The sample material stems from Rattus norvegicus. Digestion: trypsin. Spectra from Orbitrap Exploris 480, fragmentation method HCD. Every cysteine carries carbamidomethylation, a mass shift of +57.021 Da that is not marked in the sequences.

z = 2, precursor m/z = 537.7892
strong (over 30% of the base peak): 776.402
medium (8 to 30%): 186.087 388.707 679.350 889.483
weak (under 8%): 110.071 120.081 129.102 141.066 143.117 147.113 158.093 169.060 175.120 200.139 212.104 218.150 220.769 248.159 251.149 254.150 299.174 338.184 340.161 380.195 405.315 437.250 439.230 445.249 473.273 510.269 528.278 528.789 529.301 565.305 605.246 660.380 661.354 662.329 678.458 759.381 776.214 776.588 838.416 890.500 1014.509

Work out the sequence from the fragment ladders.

The 2+ precursor at m/z 537.7892 corresponds to a neutral mass of 1073.564 Da.

The y ladder begins at 19.018 (water plus a proton) and is read from the C-terminus:
y1 175.120: +156.102 = R
y2 338.184: +163.064 = Y
y3 437.250: +99.066 = V
y4 565.305: +128.055 = Q
y5 679.350: +114.045 = N
y6 776.402: +97.052 = P
y7 889.483: +113.081 = L/I
Spacing between the final y ion and MH+: 185.09 = a gap, perhaps A + N, or G + Q

b series, N-terminal residue first, counted from a proton (1.007):
b2 186.087: +185.080 = a gap, perhaps A + N, or G + Q
b3 299.174: +113.087 = L/I
b5 510.269: +211.095 = a gap, perhaps N + P

What the steps support is [185.080]LPNQVYR; they leave the rest open. Leu and Ile weigh the same, so both are written L.

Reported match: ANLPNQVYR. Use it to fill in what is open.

185.080: AN, 185.080 by calculation
Calculated mass 1073.562 Da; observed 1073.564 Da.

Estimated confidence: 0.99
Annotation:
ion	m/z
y1	175.120
y2	338.184
y3	437.250
y4	565.305
y5	679.350
y6	776.402
y6 2+	388.707
y7	889.483
y7 2+	445.249
b2	186.087
b3	299.174
b5	510.269
y5-NH3	662.329
y6-NH3	759.381
y6-NH3 2+	380.195
b2-NH3	169.060
a2	158.093
precursor-H2O 2+	528.789
internal PN	212.104
internal PNQ	340.161
internal NLPN	439.230